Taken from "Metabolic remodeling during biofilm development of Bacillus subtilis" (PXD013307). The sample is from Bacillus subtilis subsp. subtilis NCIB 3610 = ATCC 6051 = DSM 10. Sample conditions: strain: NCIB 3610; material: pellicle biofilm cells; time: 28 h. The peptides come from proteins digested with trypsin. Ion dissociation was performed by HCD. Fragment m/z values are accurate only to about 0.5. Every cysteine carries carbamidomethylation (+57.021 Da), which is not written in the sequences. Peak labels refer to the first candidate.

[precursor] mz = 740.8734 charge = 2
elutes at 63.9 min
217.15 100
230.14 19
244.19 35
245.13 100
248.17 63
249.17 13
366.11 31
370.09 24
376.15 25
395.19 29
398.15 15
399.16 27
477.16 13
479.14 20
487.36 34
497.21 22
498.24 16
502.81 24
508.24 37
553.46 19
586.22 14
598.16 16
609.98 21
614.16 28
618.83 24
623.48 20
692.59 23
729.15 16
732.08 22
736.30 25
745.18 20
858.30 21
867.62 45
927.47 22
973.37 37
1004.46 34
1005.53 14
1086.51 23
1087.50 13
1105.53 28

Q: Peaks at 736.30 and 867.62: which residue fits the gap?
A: Peak-to-peak difference 131.32; matches methionine (M), residue mass 131.04.

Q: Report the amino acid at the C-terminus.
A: Lysine, written K.

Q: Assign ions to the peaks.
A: {"248.17": "y2", "395.19": "y3", "508.24": "y4", "736.30": "y6", "867.62": "y7", "1004.46": "y8", "502.81": "y8(2+)", "1105.53": "y9", "553.46": "y9(2+)", "618.83": "y10(2+)", "692.59": "y11(2+)", "245.13": "b2", "376.15": "b3", "477.16": "b4", "614.16": "b5", "745.18": "b6", "858.30": "b7", "973.37": "b8", "487.36": "b8(2+)", "1086.51": "b9", "230.14": "y2-H2O", "217.15": "a2", "586.22": "a5", "732.08": "precursor-H2O(2+)", "1005.53": "y8 isotope"}

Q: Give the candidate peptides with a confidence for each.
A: {"PFMTHMLDLFTK": 0.99}

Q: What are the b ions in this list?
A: b2, b3, b4, b5, b6, b7, b8 and b9.

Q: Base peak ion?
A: m/z 245.13: b2, the first 2 residues (PF), charge 1+.